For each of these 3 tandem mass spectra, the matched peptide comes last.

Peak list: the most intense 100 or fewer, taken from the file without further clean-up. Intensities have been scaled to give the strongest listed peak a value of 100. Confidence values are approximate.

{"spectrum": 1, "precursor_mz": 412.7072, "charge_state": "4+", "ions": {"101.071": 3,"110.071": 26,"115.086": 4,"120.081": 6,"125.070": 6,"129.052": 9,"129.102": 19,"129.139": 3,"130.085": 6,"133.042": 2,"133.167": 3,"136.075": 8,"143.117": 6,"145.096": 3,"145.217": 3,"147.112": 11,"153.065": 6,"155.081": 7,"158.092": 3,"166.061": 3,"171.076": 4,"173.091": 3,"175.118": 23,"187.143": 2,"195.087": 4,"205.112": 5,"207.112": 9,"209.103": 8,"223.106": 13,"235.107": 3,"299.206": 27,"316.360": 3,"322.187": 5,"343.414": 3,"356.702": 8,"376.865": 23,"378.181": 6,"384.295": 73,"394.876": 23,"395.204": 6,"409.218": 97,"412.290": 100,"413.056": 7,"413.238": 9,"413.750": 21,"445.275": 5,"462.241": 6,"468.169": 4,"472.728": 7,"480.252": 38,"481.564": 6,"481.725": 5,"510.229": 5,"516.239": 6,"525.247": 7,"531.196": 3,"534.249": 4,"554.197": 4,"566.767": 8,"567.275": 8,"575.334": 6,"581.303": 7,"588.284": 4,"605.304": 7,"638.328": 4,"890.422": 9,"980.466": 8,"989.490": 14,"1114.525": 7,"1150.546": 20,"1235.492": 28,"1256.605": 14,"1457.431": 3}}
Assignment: VAHSDKPGSTSTASFR
Assignment confidence: very high, 99%
Fragment assignments:
110.071  imm(H)
120.081  imm(F)
143.117  a2+
158.092  y1-NH3+
175.118  y1+
205.112  y3++
322.187  y2+
395.204  b4+
409.218  y3+
462.241  y4-H2O+
480.252  y4+
510.229  b5+
525.247  b11-H2O++
534.249  b11++
581.303  y5+
638.328  b6+
980.466  b10+
1150.546  b12-H2O+

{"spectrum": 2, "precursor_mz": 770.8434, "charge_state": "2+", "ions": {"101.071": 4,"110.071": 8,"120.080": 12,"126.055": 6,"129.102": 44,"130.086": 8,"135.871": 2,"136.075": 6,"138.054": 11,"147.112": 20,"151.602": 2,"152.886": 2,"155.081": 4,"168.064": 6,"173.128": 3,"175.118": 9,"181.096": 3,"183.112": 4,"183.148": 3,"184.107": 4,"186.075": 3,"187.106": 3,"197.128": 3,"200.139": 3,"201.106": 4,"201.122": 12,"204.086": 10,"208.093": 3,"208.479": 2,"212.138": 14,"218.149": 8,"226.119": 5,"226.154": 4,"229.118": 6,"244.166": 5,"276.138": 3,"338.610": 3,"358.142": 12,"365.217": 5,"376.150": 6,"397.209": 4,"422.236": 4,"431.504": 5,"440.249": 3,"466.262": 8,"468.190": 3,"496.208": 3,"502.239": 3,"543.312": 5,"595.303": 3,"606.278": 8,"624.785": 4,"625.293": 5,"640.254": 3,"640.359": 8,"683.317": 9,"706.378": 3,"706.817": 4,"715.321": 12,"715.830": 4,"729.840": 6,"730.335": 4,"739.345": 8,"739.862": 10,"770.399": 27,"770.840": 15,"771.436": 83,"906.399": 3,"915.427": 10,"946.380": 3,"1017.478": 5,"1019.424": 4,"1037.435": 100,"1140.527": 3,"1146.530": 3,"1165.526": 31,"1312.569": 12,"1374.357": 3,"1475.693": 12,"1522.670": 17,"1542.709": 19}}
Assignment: EVM(+15.99)KPDDDETFAK
Assignment confidence: very high, 99%
Fragment assignments:
120.080  imm(F)
129.102  y1-H2O+
130.086  y1-NH3+
147.112  y1+
200.139  y2-H2O+
201.122  a2+
218.149  y2+
226.154  internal-KP
229.118  b2+
276.138  internal-M(+15.99)K
358.142  b3-H2O+
365.217  y3+
376.150  b3+
440.249  b4-CH4SO+
466.262  y4+
595.303  y5+
770.840  parent++
946.380  b8+
1019.424  y9-H2O+
1037.435  y9+
1165.526  y10+
1312.569  y11+

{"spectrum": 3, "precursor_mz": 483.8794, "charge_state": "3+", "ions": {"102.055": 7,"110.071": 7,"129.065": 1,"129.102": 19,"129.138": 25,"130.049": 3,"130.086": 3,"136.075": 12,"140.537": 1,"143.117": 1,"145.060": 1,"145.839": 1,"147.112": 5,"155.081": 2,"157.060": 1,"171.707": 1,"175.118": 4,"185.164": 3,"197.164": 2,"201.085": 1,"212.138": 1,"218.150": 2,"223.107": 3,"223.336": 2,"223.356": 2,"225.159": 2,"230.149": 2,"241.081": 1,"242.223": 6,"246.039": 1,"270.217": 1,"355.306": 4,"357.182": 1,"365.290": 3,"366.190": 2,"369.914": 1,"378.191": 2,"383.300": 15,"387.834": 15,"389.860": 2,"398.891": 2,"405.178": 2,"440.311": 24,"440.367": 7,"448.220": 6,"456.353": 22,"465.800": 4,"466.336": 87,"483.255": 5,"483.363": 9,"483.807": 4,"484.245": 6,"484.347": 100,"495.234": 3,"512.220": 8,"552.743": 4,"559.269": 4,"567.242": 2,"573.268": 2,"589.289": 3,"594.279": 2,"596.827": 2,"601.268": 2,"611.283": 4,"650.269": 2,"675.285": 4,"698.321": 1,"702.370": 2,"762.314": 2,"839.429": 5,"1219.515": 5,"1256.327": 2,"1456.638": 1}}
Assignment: TKEAEESYM(+15.99)M(+15.99)AK
Assignment confidence: high, 90%
Fragment assignments:
102.055  imm(E)
129.102  y1-H2O+
130.086  y1-NH3+
136.075  imm(Y)
147.112  y1+
212.138  b2-H2O+
218.150  y2+
230.149  b2+
448.220  y4-CH4SO+
512.220  y4+
559.269  b5+
611.283  y5-CH4SO+
675.285  y5+
762.314  y6+

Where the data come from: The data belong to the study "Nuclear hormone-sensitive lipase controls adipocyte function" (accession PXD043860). This sample is of Homo sapiens origin. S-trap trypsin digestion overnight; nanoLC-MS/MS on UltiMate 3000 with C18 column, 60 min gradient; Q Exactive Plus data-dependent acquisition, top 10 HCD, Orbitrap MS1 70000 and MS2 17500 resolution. The protein sample was treated with trypsin for digestion. Fragments with a clear isotope pattern were recalculated as singly charged ions.